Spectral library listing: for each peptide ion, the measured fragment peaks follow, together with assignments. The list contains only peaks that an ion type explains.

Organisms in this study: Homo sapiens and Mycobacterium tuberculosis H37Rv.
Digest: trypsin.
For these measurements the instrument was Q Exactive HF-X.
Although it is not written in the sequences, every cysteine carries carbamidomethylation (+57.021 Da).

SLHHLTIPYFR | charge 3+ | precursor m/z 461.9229
110.072	287	imm H
120.081	995	imm F
136.076	310	imm Y
173.129	330	a2
175.119	345	y1
201.124	126	b2
233.129	67	internal-PY-CO
251.150	60	internal-LH
261.123	108	internal-PY
275.125	103	internal-HH
291.655	294	y4(2+)
305.160	85	y2-NH3
322.187	91	y2
336.185	136	b6-H2O(2+)
338.182	121	b3
345.190	123	b6(2+)
475.242	204	b4
485.250	251	y3
565.277	71	y4-NH3
582.303	999	y4
588.325	84	b5
671.362	244	b6-H2O
689.374	63	b6
Assignment confidence: 99%

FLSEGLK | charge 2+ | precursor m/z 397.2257
102.055	12	imm E
120.081	999	imm F
129.102	117	y1-H2O
130.086	56	y1-NH3
147.113	132	y1
173.128	25	internal-LS-CO
189.087	16	internal-SE-CO
201.123	27	internal-LS
217.082	49	internal-SE
233.165	350	a2
260.197	39	y2
261.160	40	b2
274.103	184	internal-SEG
317.218	145	y3
387.187	43	internal-LSEG
428.250	18	y4-H2O
446.261	38	y4
515.283	11	y5-H2O
533.293	463	y5
628.365	32	y6-H2O
646.377	181	y6
Assignment confidence: 99%